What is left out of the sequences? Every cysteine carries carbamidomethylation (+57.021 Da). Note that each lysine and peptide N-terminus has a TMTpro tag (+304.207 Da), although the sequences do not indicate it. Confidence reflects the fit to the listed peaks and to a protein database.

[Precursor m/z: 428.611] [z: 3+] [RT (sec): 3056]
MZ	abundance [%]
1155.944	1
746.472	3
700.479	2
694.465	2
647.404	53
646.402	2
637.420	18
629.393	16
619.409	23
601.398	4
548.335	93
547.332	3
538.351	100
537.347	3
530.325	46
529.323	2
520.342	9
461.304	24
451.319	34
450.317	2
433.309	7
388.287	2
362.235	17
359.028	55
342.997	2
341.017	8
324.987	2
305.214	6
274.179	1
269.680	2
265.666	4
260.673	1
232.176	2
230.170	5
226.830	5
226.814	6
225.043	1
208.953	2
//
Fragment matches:
| m/z | ion |
|---|---|
| 260.673 | y2-H2O++ |
| 269.680 | y2++ |
| 305.214 | whole tag |
| 362.235 | b1 |
| 433.309 | a2 |
| 451.319 | y1 |
| 461.304 | b2 |
| 520.342 | a3 |
| 530.325 | b3-H2O |
| 538.351 | y2 |
| 548.335 | b3 |
| 619.409 | y3-H2O |
| 629.393 | b4-H2O |
| 637.420 | y3 |
| 647.404 | b4 |
| 746.472 | b5 |
Likeliest peptide: GVSVVSK
Reliability: 99%
Formula: C45[13C]14H104N10[15N]4O16; Monoisotopic mass: 1282.8106 Da; Explained intensity: 80%; Backbone bonds with an ion: 6 of 6; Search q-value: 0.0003; Source protein: Type 2 DNA topoisomerase 6 subunit B (top6B, Q6MJB6); Position in protein: 128-134; Order not shown by the fragments: none

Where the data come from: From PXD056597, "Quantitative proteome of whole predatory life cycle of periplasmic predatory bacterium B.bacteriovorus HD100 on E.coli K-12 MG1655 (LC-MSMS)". Sample origin: Bdellovibrio bacteriovorus HD100. Recorded for this sample: strain: HD100 and K-12 MG1655; material: cell pellet; genotype: wild type; medium: Ca/HEPES buffer. Proteins were cut into peptides with trypsin. Instrument: Orbitrap Fusion Lumos.